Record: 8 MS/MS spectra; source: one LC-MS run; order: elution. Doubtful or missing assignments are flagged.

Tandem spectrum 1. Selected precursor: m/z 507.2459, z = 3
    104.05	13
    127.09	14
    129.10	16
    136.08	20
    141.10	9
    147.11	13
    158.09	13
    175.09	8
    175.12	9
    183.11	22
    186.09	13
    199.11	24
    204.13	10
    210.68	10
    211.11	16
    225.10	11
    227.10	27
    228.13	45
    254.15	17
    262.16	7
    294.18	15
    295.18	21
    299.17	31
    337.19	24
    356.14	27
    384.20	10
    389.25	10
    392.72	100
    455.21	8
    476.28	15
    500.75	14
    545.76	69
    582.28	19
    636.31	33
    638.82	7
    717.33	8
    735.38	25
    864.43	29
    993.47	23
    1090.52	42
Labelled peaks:
y1	147.11
y3	389.25
y4	476.28
y5	636.31
y6	735.38
y7	864.43
y8	993.47
y9	1090.52
y9++	545.76
b2	228.13
b3	299.17
y1-H2O	129.10
b2-NH3	211.11
internal NA-CO	158.09
internal NA	186.09
internal PE-CO	199.11
internal PE	227.10
internal PEE	356.14
internal PEEV	455.21
M immonium	104.05
Proposed peptide: LNAMPEEVC(+57.02)SGK(+57.02)K - 70%

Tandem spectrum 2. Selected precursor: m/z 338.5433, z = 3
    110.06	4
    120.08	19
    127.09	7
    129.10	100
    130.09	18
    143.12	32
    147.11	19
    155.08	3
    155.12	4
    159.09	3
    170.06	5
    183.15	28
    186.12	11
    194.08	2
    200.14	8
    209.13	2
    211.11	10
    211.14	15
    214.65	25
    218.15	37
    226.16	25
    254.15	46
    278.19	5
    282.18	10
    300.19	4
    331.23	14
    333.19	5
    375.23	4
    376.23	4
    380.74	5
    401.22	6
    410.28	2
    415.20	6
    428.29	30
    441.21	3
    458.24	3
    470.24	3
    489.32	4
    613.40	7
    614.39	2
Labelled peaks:
y1	147.11
y2	218.15
y3	331.23
y4	428.29
y4++	214.65
y6	613.40
y7++	380.74
b2	254.15
b3	401.22
b4	458.24
y1-H2O	129.10
y1-NH3	130.09
y2-H2O	200.14
y4-H2O	410.28
b4-NH3	441.21
b6-H2O++	333.19
a2	226.16
internal PI-CO	183.15
internal GK	186.12
internal PI	211.14
internal PIA	282.18
F immonium	120.08
Proposed peptide: (+26.02)-VQFGKPIAK - 90%
Matched intensity: 81% | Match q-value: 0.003 | Protein's organism: Clostridioides difficile | Residues the ladder does not order: V1-Q2

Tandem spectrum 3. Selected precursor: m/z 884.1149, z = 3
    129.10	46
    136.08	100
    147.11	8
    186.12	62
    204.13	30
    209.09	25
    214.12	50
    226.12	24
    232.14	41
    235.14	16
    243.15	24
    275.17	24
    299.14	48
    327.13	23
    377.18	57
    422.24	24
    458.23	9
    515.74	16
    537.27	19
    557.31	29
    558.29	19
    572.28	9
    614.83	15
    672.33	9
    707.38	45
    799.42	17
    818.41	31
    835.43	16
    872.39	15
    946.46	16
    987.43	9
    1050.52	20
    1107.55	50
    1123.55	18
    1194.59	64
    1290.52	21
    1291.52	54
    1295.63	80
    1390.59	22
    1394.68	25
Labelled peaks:
y1	147.11
y2	204.13
y3	275.17
y4	422.24
y5	537.27
y7	707.38
y8	835.43
y10	1050.52
y11	1107.55
y12	1194.59
y13	1295.63
y14	1394.68
b2	243.15
b4	458.23
b5	557.31
b6	672.33
b9++	515.74
b10++	572.28
y1-H2O	129.10
y2-H2O	186.12
y8-NH3	818.41
y9-NH3	946.46
b2-NH3	226.12
internal NV	214.12
Proposed peptide: NKTNVN(+0.98)KDDILVTSGSQQGLDFAGK - 65%; NKTN(+0.98)VNKDDILVTSGSQQGLDFAGK - 30%
The fragments leave the site open.
Protein's organism: Clostridioides difficile

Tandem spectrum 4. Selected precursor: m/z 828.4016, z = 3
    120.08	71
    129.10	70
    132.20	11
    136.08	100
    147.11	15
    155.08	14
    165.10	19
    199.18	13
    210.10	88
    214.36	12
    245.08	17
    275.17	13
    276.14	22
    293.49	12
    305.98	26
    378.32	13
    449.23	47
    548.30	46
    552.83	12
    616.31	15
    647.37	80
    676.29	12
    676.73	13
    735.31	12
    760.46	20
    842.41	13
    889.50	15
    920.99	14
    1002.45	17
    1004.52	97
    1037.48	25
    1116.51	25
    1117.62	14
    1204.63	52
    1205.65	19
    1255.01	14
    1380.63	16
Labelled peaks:
y1	147.11
y3	275.17
y5	449.23
y6	548.30
y7	647.37
y8	760.46
y9	889.50
y10	1004.52
y11	1117.62
y12	1204.63
b7	842.41
b8	1002.45
b9	1116.51
y1-H2O	129.10
internal DE	245.08
Y immonium	136.08
Proposed peptide: KLIEENN(+0.98)C(+57.02)NYSIDEIVVSSGAK - 55%; KLIEEN(+0.98)NC(+57.02)NYSIDEIVVSSGAK - 40%
The fragments leave the site open.
Protein's organism: Clostridioides difficile

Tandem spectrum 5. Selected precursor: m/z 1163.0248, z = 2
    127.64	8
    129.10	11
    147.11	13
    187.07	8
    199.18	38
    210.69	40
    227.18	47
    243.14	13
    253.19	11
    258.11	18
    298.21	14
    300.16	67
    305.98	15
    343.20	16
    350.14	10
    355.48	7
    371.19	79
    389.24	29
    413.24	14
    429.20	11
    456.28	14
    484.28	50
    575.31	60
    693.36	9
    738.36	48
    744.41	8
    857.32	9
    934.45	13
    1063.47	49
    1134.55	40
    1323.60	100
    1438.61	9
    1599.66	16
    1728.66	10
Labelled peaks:
y1	147.11
y3	389.24
y5	575.31
y6	738.36
y11	1323.60
b2	227.18
b3	298.21
b4	413.24
b5	484.28
y1-H2O	129.10
y8-H2O	934.45
a2	199.18
a5	456.28
internal AD	187.07
internal LE	243.14
internal ADA	258.11
internal LAD	300.16
internal YGE	350.14
internal LADA	371.19
internal DALE	429.20
Proposed peptide: ILADALEC(+57.02)DPNC(+57.02)DVYGELEK selected as M+1 - 99%
Elemental formula: C98H154N24O37S2 | Matched intensity: 73% | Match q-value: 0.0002 | Protein's organism: Clostridioides difficile | Residues the ladder does not order: L6-D9, P10-V14, G16-E17, L18-E19

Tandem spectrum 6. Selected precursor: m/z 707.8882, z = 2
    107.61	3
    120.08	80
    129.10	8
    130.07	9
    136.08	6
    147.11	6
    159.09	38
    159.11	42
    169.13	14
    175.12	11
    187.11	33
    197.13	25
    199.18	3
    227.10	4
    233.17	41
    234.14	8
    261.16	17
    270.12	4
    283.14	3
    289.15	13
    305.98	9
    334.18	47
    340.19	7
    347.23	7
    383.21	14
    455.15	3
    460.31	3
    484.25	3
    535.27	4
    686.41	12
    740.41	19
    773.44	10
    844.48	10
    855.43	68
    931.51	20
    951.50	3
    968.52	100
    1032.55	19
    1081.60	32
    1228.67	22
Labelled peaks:
y1	175.12
y6	740.41
y7	855.43
y8	968.52
y9	1081.60
y10	1228.67
b2	187.11
b3	334.18
y8-NH3	951.50
a2	159.11
internal FI-CO	233.17
internal FI	261.16
internal DN(-17.03)NQ	455.15
F immonium	120.08
Proposed peptide: SVFIIDN(-17.03)NQILR - 35%; SVFIIDNN(-17.03)QILR - 35%
The fragments leave the site open.

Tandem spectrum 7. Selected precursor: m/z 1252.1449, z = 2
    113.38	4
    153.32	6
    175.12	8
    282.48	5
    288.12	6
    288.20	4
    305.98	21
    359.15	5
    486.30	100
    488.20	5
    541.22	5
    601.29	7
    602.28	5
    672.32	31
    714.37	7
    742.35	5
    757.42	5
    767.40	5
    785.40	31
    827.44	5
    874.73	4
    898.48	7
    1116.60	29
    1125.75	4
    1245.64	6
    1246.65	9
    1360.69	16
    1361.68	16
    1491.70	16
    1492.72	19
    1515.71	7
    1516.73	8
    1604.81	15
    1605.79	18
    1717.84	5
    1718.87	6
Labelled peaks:
y1	175.12
y4	486.30
y10	1116.60
y11	1245.64
y12	1360.69
y13	1491.70
y14	1604.81
b7	672.32
b8	785.40
b9	898.48
b16	1717.84
b8-H2O	767.40
internal ATD	288.12
internal ATDA	359.15
y11 M+1	1246.65
y13 M+1	1492.72
Proposed peptide: AIATDAEIILMDEPFSALDPITR selected as M+1 - 90%
Elemental formula: C111H180N26O37S | Matched intensity: 68% | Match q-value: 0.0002 | Protein's organism: Clostridioides difficile | Residues the ladder does not order: A1-E7, P14-S16, A17-D19, P20-T22

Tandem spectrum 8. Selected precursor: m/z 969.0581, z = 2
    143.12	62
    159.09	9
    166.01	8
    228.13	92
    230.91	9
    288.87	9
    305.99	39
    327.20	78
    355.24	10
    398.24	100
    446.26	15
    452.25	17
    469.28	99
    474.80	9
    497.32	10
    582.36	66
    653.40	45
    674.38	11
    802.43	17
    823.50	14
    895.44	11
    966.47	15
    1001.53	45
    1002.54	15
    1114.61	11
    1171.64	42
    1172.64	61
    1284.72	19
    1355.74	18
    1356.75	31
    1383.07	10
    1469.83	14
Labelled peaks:
y4	446.26
y6	674.38
y8	802.43
y10	1001.53
y11	1114.61
y12	1171.64
y13	1284.72
y14	1355.74
b2	228.13
b3	327.20
b4	398.24
b5	469.28
b6	582.36
b7	653.40
b9	823.50
a1	143.12
y12 M+1	1172.64
Proposed peptide: (+57.02)-IGVAALALGIAQGALDEAVK - 75%

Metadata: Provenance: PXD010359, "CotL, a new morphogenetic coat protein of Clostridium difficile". The biological material was derived from Clostridioides difficile 630. Protease for the digest: trypsin. Setup: Q Exactive HF, HCD.